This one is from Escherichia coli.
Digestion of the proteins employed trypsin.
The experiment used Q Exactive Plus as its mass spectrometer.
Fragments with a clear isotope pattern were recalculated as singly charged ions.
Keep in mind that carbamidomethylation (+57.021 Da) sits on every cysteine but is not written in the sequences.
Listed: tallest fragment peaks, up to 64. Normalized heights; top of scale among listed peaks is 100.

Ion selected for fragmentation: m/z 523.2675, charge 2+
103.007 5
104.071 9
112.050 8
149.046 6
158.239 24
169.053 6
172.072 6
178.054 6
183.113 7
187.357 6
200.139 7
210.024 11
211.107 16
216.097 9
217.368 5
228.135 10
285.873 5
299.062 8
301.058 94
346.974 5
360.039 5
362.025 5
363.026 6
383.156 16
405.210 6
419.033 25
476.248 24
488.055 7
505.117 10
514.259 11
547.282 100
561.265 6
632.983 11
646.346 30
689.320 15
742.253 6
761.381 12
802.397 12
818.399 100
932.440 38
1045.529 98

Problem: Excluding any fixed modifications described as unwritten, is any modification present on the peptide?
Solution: The answer is no.

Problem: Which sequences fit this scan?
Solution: LNGDVAATER
Posterior probability: 99%

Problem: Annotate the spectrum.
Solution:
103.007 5 ?
104.071 9 ?
112.050 8 ?
149.046 6 ?
158.239 24 ?
169.053 6 ?
172.072 6 int(NG)
178.054 6 ?
183.113 7 ?
187.357 6 ?
200.139 7 a(2)
210.024 11 ?
211.107 16 b(2)-NH3
216.097 9 ?
217.368 5 ?
228.135 10 b(2)
285.873 5 ?
299.062 8 ?
301.058 94 ?
346.974 5 ?
360.039 5 ?
362.025 5 ?
363.026 6 ?
383.156 16 b(4)-NH3
405.210 6 y(3)
419.033 25 ?
476.248 24 y(4)
488.055 7 ?
505.117 10 ?
514.259 11 precursor-H2O^2
547.282 100 y(5)
561.265 6 ?
632.983 11 ?
646.346 30 y(6)
689.320 15 ?
742.253 6 ?
761.381 12 y(7)
802.397 12 ?
818.399 100 y(8)
932.440 38 y(9)
1045.529 98 precursor

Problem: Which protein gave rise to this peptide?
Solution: Malate:quinone oxidoreductase (mqo, Q8XE45), residues 498 to 507.